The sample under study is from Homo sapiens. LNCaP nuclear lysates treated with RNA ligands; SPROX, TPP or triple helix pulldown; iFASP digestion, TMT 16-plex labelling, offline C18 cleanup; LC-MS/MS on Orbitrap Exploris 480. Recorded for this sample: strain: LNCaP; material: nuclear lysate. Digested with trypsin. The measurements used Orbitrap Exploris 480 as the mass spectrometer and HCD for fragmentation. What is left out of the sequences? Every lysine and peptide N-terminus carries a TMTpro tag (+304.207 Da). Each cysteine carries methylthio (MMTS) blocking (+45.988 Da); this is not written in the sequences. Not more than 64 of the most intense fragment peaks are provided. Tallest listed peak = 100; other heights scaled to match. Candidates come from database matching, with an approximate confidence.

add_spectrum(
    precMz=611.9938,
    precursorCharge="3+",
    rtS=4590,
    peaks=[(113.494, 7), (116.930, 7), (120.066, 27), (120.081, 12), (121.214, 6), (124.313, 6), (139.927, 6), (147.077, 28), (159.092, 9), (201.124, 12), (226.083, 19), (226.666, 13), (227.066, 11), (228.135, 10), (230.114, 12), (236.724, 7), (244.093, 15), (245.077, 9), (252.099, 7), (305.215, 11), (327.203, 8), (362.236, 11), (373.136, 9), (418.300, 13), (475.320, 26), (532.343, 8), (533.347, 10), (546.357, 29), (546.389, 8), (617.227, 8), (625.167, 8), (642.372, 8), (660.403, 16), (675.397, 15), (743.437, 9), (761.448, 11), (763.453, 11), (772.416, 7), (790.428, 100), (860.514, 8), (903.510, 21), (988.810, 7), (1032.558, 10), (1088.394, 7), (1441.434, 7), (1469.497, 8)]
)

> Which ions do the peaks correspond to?
y1 120.066
cleaved tag 305.215
int VVQ 327.203
b1 362.236
int ENE 373.136
b2 475.320
b3 546.357
b4 675.397
b5-H2O 772.416
b5 790.428
b6 903.510
b7 1032.558

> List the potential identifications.
  GLAEDIENEVVQIT | 99%